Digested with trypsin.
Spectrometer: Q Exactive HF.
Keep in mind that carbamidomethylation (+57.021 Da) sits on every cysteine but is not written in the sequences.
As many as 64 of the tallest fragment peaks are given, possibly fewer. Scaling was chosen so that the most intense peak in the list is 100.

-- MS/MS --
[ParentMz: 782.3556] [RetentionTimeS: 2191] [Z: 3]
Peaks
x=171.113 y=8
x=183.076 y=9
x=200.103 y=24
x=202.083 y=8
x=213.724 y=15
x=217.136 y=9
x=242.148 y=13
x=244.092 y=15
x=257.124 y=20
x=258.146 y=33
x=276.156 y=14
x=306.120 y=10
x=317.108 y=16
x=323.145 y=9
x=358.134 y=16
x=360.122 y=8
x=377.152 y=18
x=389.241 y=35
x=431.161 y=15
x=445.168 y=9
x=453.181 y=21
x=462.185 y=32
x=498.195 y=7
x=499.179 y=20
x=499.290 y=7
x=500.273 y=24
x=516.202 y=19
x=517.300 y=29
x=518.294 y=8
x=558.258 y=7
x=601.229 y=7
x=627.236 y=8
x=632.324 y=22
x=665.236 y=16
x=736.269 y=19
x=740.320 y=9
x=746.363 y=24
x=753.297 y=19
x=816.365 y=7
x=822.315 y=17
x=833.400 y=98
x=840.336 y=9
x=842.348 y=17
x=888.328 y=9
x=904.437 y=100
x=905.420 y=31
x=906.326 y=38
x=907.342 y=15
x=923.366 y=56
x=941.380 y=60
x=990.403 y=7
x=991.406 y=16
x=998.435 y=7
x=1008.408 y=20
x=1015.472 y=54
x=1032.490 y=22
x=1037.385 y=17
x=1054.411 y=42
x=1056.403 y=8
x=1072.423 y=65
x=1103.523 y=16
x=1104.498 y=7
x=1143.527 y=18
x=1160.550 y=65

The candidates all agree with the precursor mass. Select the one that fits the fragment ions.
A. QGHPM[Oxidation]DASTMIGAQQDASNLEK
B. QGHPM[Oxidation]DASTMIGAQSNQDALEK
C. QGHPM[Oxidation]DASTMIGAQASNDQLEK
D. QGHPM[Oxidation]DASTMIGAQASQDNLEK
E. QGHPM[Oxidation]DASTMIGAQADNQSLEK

Pick C, QGHPM[Oxidation]DASTMIGAQASNDQLEK.

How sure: almost certain, 99%
Explained peaks:
904.437: y8
833.400: y7
1072.423: b10
1160.550: y11
941.380: b9
923.366: b9-H2O
1015.472: y9-NH3
1054.411: b10-H2O
389.241: y3
258.146: y2-H2O
462.185: b9-H2O²⁺
517.300: y4
500.273: y4-NH3
200.103: int(AQ)
746.363: y6
632.324: y5
1032.490: y9
257.124: int(GAQ)
736.269: b7-NH3
753.297: b7
377.152: b7²⁺
1143.527: y11-NH3
822.315: b8-H2O
665.236: b6-NH3
358.134: int(NDQ)
1103.523: y10
317.108: int(SND)
431.161: int(PM[Oxidation]DA)
244.092: int(DQ)
276.156: y2
242.148: int(QL)
306.120: b3-NH3
323.145: b3
445.168: int(SNDQ)
840.336: b8
171.113: int(IG)
202.083: int(SN)
360.122: int(PM[Oxidation]D)
816.365: y7-NH3
499.290: y4-H2O